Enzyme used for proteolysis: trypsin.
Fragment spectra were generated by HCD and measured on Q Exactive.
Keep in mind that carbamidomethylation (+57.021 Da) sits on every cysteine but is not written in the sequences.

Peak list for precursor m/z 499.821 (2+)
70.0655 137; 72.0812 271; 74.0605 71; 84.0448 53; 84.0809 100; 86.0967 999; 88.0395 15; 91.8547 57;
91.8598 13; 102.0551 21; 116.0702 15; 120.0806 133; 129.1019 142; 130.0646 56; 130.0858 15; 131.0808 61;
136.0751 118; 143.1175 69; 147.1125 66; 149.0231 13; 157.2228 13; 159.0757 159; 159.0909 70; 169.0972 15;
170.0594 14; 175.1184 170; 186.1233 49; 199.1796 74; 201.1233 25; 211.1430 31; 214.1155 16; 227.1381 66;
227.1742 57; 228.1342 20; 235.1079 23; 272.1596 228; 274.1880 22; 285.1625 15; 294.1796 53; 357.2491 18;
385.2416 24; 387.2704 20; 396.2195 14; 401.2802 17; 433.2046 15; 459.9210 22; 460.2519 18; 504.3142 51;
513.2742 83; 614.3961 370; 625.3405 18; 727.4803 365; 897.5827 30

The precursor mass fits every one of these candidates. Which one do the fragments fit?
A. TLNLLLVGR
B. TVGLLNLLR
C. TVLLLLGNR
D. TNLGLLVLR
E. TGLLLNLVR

E, which is TGLLLNLVR.

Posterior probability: 99%
Assignments:
m/z 175.1184: y1
m/z 274.1880: y2
m/z 387.2704: y3
m/z 614.3961: y5
m/z 727.4803: y6
m/z 897.5827: y8
m/z 159.0757: b2
m/z 272.1596: b3
m/z 385.2416: b4
m/z 74.0605: a1
m/z 131.0808: a2
m/z 357.2491: a4
m/z 199.1796: internal LL-CO
m/z 227.1742: internal LL
m/z 228.1342: internal LN
m/z 72.0812: imm(V)
m/z 86.0967: imm(L/I)